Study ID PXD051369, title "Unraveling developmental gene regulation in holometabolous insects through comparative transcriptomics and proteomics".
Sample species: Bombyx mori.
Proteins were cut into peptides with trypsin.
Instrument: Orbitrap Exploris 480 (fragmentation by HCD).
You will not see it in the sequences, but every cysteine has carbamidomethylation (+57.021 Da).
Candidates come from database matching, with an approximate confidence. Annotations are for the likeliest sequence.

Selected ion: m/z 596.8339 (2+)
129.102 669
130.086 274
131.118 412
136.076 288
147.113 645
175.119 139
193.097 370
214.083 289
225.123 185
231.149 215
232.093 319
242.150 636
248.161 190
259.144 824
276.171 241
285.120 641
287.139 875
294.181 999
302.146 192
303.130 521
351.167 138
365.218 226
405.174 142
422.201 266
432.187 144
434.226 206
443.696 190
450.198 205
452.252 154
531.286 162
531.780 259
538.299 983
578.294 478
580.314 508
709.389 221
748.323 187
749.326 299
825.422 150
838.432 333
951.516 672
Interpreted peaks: {"y1 +K": 147.113, "y2 +T": 248.161, "y4 +GE": 434.226, "y6 +FK": 709.389, "y7 +E": 838.432, "y8 +I": 951.516, "b2 +IQ": 242.150, "y1-H2O": 129.102, "y1-NH3": 130.086, "y9-H2O++": 531.286, "y9-NH3++": 531.780, "b2-NH3": 225.123}
Peptide call: IQIEFKGETK (very high)
PTMs: none
Calculated monoisotopic mass: 1191.6499 Da
Precursor mass error: +2.8 ppm
Explained intensity: 30%
Cleavages seen: 6 of 9
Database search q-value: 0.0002
Order not fixed by the main ion series: I1-Q2, F5-K6, G7-E8